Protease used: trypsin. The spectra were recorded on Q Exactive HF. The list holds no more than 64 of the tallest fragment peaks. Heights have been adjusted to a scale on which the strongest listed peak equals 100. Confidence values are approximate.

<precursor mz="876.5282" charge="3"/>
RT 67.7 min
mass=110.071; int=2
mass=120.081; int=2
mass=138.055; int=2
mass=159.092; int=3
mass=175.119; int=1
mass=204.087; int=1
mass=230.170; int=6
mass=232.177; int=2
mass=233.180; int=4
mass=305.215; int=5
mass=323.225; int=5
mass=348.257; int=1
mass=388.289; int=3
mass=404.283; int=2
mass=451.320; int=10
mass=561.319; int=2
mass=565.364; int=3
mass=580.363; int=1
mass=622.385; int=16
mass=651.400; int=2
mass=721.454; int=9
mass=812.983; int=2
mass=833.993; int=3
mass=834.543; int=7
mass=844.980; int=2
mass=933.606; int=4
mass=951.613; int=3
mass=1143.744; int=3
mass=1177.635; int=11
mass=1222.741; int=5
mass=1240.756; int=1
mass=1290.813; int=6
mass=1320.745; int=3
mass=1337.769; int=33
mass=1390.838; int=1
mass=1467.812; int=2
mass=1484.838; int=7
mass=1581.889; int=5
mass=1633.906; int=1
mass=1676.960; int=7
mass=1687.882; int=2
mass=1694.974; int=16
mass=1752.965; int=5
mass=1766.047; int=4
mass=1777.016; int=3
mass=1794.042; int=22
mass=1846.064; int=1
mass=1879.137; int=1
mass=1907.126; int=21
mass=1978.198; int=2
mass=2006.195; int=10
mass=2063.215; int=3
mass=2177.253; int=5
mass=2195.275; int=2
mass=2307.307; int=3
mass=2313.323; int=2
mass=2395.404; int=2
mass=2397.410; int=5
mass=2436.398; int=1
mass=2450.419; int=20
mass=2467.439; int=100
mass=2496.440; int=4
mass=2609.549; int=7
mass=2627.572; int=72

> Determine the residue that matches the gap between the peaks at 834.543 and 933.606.
Observed difference: 99.063. Matching residue: valine (V). Residue mass: 99.068.

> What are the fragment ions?
451.320 = y1 +K(tmtpro), 565.364 = y2 +N, 622.385 = y3 +G, 721.454 = y4 +V, 834.543 = y5 +L, 933.606 = y6 +V, 1143.744 = y8 +PI, 1290.813 = y9 +F, 1676.960 = y12 +RDD, 404.283 = b1 +(tmtpro)-V, 951.613 = b3 +K(tmtpro)D, 1222.741 = b5 +RD, 1337.769 = b6 +D, 1484.838 = b7 +F, 1581.889 = b8 +P, 1694.974 = b9 +I, 1794.042 = b10 +V, 1907.126 = b11 +L, 2006.195 = b12 +V, 2063.215 = b13 +G, 2177.253 = b14 +N, 1320.745 = b6-NH3, 1467.812 = b7-NH3, 1777.016 = b10-NH3, 1766.047 = a10, 1879.137 = a11, 1978.198 = a12, 2627.572 = precursor, 120.081 = imm. F, 305.215 = whole tag

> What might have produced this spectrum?
(tmtpro)-VK(tmtpro)DRDDFPIVLVGNK(tmtpro)
Posterior probability: 0.99

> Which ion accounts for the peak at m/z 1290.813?
m/z: 1290.813 | Ion: y9 | Description: the last 9 residues (FPIVLVGNK), charge 1+

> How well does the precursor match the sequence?
The calculated m/z comes out at 876.5282, for an error of 0.0 ppm.

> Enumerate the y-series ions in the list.
y1, y2, y3, y4, y5, y6, y8, y9 and y12.